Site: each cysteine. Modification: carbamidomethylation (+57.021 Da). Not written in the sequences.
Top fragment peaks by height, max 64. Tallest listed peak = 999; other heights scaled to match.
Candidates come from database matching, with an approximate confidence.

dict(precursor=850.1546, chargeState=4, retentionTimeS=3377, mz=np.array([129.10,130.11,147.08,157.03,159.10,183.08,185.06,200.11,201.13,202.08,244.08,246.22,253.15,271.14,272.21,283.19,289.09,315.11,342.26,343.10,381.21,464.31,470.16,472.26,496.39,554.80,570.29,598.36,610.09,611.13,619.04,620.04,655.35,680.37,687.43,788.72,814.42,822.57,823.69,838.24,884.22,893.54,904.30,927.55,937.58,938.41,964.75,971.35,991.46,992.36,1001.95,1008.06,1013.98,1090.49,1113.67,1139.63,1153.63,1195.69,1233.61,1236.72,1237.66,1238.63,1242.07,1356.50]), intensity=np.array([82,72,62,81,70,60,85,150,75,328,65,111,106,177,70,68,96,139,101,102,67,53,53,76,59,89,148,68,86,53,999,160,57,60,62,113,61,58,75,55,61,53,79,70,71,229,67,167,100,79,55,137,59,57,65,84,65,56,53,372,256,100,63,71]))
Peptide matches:
1. SNSAQVTDIEQNKTDFMHDPPDADRLPEVK - 0.98
Chemical formula: C143H225N41O53S
Monoisotopic mass: 3396.5892 Da
Error: +0.0 ppm
Explained intensity: 48%
Protein match: Extracellular solute-binding protein, family protein 5, putative (MSMEG_0643, A0QQ65)
Organism: Mycolicibacterium smegmatis
Precursor neutral mass: 3396.589 Da
Stretches of unproven order: S1-N2, A4-I9, E10-D15, F16-D19, P21-D22, A23-L26, P27-E28
Peak labels:
y1-H2O	129.10
y1	147.08
b2-NH3	185.06
b2	202.08
y2	246.22
b3-H2O	271.14
b3	289.09
b4-H2O	342.26
b4-NH3	343.10
y8 2+	464.31
b5-H2O	470.16
y4	472.26
b6-NH3 or y10 2+	570.29
y11 2+	619.04
y15 2+	884.22
y8	927.55
y10	1139.63
y11	1236.72
y11 isotope	1237.66
y21 2+	1242.07

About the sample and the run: Organism(s): Mycolicibacterium smegmatis. Sample details: material: whole cells; medium: Middlebrook 7H9; time: mid-exponential phase (OD600 0.8); genotype: wild type. Protease for the digest: trypsin. Spectra were acquired on Orbitrap Fusion. Expect fragment mass errors of up to 0.5 m/z.